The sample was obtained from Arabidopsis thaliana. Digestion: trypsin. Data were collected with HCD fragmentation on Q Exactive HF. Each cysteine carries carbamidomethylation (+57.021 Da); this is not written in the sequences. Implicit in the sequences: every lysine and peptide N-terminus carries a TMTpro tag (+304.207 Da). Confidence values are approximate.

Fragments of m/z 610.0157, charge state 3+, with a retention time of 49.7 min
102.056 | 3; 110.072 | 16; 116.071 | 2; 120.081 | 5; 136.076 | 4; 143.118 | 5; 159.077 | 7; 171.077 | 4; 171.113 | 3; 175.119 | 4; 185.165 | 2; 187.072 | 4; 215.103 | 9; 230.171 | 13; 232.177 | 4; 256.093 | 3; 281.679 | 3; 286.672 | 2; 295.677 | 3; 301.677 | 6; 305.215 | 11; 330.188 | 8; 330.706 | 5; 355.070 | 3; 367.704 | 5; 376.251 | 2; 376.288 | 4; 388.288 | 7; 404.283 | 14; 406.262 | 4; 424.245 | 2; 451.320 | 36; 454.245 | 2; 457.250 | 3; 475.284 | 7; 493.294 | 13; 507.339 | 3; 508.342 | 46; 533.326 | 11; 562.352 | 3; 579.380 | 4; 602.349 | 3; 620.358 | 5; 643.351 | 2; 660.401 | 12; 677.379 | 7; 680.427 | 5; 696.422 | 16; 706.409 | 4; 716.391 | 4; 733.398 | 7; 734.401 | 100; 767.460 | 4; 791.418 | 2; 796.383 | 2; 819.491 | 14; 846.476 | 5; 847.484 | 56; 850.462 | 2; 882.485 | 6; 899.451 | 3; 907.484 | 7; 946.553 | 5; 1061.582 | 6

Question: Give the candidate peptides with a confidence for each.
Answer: VESGGLVDASTGK
Reliability: 99%
Close rivals: nothing close

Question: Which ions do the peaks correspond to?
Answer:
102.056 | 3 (imm E); 110.072 | 16 (none); 116.071 | 2 (none); 120.081 | 5 (none); 136.076 | 4 (none); 143.118 | 5 (internal GL-CO); 159.077 | 7 (internal AS); 171.077 | 4 (none); 171.113 | 3 (internal GL); 175.119 | 4 (none); 185.165 | 2 (none); 187.072 | 4 (internal DA); 215.103 | 9 (internal VD); 230.171 | 13 (none); 232.177 | 4 (none); 256.093 | 3 (none); 281.679 | 3 (none); 286.672 | 2 (none); 295.677 | 3 (none); 301.677 | 6 (none); 305.215 | 11 (tag ion); 330.188 | 8 (none); 330.706 | 5 (none); 355.070 | 3 (none); 367.704 | 5 (none); 376.251 | 2 (none); 376.288 | 4 (a1); 388.288 | 7 (none); 404.283 | 14 (b1); 406.262 | 4 (none); 424.245 | 2 (none); 451.320 | 36 (y1); 454.245 | 2 (none); 457.250 | 3 (none); 475.284 | 7 (none); 493.294 | 13 (none); 507.339 | 3 (none); 508.342 | 46 (y2); 533.326 | 11 (b2); 562.352 | 3 (none); 579.380 | 4 (none); 602.349 | 3 (b3-H2O); 620.358 | 5 (b3); 643.351 | 2 (none); 660.401 | 12 (none); 677.379 | 7 (b4); 680.427 | 5 (none); 696.422 | 16 (y4); 706.409 | 4 (a5); 716.391 | 4 (b5-H2O); 733.398 | 7 (none); 734.401 | 100 (b5); 767.460 | 4 (y5); 791.418 | 2 (none); 796.383 | 2 (none); 819.491 | 14 (a6); 846.476 | 5 (none); 847.484 | 56 (b6); 850.462 | 2 (none); 882.485 | 6 (y6); 899.451 | 3 (none); 907.484 | 7 (none); 946.553 | 5 (b7); 1061.582 | 6 (b8)

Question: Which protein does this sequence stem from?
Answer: Chaperone protein ClpB1 (CLPB1, P42730), residues 859 to 871.

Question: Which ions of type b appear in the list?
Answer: b1, b2, b3, b4, b5, b6, b7 and b8.

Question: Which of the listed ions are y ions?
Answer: y1, y2, y4, y5 and y6.